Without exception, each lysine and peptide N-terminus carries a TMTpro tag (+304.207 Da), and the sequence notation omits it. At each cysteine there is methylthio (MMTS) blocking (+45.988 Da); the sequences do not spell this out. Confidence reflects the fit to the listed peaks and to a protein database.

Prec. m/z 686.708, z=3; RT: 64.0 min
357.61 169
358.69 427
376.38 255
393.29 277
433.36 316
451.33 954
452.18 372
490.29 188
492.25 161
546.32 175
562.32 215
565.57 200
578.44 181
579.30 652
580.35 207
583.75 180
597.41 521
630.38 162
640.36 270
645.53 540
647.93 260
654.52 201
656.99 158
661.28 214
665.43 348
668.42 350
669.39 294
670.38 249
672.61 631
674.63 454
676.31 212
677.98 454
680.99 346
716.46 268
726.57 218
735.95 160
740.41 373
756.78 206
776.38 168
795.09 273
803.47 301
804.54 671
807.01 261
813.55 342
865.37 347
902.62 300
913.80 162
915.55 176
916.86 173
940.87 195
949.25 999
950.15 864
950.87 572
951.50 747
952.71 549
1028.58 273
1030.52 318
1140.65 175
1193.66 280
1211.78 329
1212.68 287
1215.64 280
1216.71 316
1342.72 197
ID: QIVSAVQYCHQK
ID confidence: 99%
Modified residues: only the fixed ones | Elemental formula: C78[13C]14H150N20[15N]4O24S2 | Cleavages seen: 10 of 11 | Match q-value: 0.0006 | Stretches of unproven order: S4-A5
Peak identities: 451.33 (y1), 804.54 (b11^2+), 579.30 (y2), 645.53 (b3), 597.41 (b8^2+), 358.69 (y3^2+), 740.41 (b10^2+), 452.18 (y1 M+1), 865.37 (y4), 680.99 (p-H2O^3+), 813.55 (y11^2+), 1030.52 (b7), 803.47 (b5), 902.62 (b6), 1193.66 (b8), 1028.58 (y5), 716.46 (y3), 562.32 (y2-NH3), 580.35 (y2 M+1), 756.78 (y10^2+), 1342.72 (b9), 546.32 (b2)

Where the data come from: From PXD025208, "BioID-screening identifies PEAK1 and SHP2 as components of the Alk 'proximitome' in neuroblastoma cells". Origin (species): Homo sapiens. Sample details: strain: neuroblastoma cell line expressing inducible ALK-BirA*; material: cells; extract: streptavidin pull-down of biotinylated proteins. Proteins were proteolysed with trypsin. The measurements used Orbitrap Fusion Lumos as the mass spectrometer and CID for fragmentation. Expect fragment mass errors of up to 0.5 m/z.